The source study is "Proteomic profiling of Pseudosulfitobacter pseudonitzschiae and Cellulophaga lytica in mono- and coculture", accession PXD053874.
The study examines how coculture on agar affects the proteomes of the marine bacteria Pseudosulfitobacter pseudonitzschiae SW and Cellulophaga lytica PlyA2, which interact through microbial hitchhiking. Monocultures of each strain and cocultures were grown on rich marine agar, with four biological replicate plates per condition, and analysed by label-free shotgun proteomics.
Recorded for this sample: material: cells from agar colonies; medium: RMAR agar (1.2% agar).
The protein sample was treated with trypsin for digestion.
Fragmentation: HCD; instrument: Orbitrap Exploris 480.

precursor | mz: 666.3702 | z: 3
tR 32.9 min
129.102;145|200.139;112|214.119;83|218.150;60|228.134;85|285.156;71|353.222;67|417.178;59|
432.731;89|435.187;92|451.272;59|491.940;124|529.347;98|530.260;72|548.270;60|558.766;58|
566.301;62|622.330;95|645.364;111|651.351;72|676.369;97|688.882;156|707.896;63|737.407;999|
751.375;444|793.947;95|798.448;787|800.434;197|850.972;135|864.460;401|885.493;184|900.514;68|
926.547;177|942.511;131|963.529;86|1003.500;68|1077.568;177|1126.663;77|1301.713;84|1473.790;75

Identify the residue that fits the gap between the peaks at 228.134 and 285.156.
The residue matching the gap of 57.022 is glycine (G), residue mass 57.021.

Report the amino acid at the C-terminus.
Lysine (K)

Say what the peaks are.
{"y2 +AK": 218.150, "y9": 1003.500, "y10 2+ +K": 566.301, "y12 +GI": 1301.713, "y12 2+": 651.351, "y13 2+ +I": 707.896, "y15 2+ +NA": 800.434, "y17 2+ +GI": 885.493, "y18 2+ +N": 942.511, "b2 +LN": 228.134, "b3 +G": 285.156, "y1-H2O": 129.102, "a2": 200.139}

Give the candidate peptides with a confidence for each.
LNGINAIGIKEGDELLEAK - 99%
Apparently also in the isolation window: HITVNGELVNIPSYSLKPGDVVGVR, 4+, precursor 666.62. Ions: y5 529.347, b6 622.330, b7 751.375, y8 798.448, b8 864.460, y9 926.547, b9 963.529, b10 1077.568, y11 1126.663